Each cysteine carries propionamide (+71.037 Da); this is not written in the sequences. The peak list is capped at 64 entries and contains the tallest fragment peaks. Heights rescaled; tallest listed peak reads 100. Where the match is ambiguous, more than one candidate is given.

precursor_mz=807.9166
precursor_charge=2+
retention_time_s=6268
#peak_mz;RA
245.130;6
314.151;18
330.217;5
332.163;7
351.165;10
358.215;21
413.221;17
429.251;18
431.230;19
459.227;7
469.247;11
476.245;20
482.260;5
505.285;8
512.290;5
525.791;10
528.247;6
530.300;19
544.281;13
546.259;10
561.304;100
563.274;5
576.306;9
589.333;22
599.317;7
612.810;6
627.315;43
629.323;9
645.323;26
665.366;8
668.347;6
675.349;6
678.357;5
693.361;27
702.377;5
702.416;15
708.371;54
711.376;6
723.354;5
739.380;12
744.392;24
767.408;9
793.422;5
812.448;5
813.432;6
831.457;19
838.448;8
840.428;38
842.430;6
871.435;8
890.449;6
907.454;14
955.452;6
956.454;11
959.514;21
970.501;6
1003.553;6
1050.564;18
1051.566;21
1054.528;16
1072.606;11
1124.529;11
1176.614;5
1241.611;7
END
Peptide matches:
1) DVPFSVVYFPLFAN (99%)
Modifications: none
Chemical formula: C81H111N15O20
Calculated mass: 1613.8130 Da
Precursor error: +3.5 ppm
Share of listed intensity explained: 52%
Bonds covered: 7 of 13
Protein: Mitochondrial glutamate carrier 1 (SLC25A22, Q9H936)
Organism: Homo sapiens
Neutral mass: 1613.819 Da
Order not shown by the fragments: D1-F4, P10-L11, F12-N14
Ions assigned: 314.151: int. PFS-H2O; 332.163: int. PFS; 351.165: y3; 358.215: int. FPL; 429.251: int. PLFA; 431.230: a4; 459.227: b4; 528.247: b5-H2O; 530.300: int. PFSVV; 544.281: y5-NH3; 546.259: b5; 561.304: y5; 627.315: b6-H2O; 645.323: b6; 693.361: int. PFSVVY; 708.371: y6; 744.392: b7; 871.435: y7; 907.454: b8; 970.501: y8; 1054.528: b9

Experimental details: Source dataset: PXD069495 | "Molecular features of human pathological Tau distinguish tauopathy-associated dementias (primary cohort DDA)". The specimen is from Homo sapiens. Pathological Tau was isolated from post-mortem brains of people with different tauopathies (Alzheimer disease, familial AD, chronic traumatic encephalopathy, corticobasal degeneration, Pick's disease, progressive supranuclear palsy, dementia with Lewy bodies) and healthy controls to map disease-specific post-translational modifications. This subset holds data-dependent acquisition runs of sarkosyl-insoluble Tau fractions from Alzheimer disease and chronic traumatic encephalopathy cases. The sample: material: cerebral cortex; clinical group: chronic traumatic encephalopathy; extract: sarkosyl-insoluble fraction. enzyme=trypsin. Acquisition was done on timsTOF Pro.